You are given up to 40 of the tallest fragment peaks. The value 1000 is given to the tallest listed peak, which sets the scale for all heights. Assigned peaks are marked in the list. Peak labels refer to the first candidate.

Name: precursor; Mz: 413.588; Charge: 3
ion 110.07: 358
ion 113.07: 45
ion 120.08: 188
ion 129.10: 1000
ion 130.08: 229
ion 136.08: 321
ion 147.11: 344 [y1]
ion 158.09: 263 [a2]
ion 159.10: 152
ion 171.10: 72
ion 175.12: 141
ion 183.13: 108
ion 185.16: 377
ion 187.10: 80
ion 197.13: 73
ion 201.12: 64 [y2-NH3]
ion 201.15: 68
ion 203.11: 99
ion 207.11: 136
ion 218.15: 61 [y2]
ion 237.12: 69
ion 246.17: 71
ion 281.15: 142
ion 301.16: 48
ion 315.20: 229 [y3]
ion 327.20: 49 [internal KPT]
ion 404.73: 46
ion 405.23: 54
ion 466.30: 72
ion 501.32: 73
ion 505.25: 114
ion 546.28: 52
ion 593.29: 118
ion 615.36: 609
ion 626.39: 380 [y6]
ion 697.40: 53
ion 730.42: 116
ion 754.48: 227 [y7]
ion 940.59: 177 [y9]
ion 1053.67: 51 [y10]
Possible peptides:
#1 NAISVKPTLPAK - confident, 99%
Elemental formula: C56H99N15O16
Calculated monoisotopic mass: 1237.7394 Da
Share of listed intensity explained: 27%
Bond coverage: 7 of 11

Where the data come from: Digestion protease: trypsin.